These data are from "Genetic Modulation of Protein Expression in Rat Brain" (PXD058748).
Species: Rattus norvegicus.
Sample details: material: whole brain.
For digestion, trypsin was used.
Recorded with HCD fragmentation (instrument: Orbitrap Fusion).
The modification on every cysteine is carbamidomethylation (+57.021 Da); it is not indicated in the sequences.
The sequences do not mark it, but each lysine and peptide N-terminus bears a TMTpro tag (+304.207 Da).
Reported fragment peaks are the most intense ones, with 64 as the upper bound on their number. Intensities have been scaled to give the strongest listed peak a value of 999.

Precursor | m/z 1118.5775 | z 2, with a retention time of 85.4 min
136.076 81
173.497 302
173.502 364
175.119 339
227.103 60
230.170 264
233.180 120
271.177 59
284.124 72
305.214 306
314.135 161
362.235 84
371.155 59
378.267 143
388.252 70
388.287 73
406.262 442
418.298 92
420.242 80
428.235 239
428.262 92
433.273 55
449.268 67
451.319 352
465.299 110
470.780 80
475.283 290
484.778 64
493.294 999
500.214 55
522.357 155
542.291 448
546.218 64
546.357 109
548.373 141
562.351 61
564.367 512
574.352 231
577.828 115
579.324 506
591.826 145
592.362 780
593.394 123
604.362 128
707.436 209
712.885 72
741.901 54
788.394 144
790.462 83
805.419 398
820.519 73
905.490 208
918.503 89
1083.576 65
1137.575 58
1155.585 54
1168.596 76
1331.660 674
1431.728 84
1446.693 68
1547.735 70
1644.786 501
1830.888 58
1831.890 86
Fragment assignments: b2 (493.294), b3 (592.362), y11 (1331.660), a3 (564.367), y5 (579.324), y14 (1644.786), b1 (406.262), y7 (805.419), y1 (175.119), whole tag (305.214), b2-H2O (475.283), b3-H2O (574.352), b6 (905.490), int. PTD (314.135), y7-NH3 (788.394), a1 (378.267), a2 (465.299), y8 (918.503), y16 isotope (1831.890), b10 (1431.728), b5 (790.462), imm Y (136.076), y10 (1168.596), int. PEG (284.124), y13 (1547.735), y12 (1446.693), int. PE (227.103), y2-NH3 (271.177), int. PEGS (371.155), b8-H2O (1137.575), y16 (1830.888), b8 (1155.585)
Possible sequences:
- TSVPTDYSYLPEGSFIR (99%)
Matched intensity: 64%
Backbone bonds with an ion: 12 of 16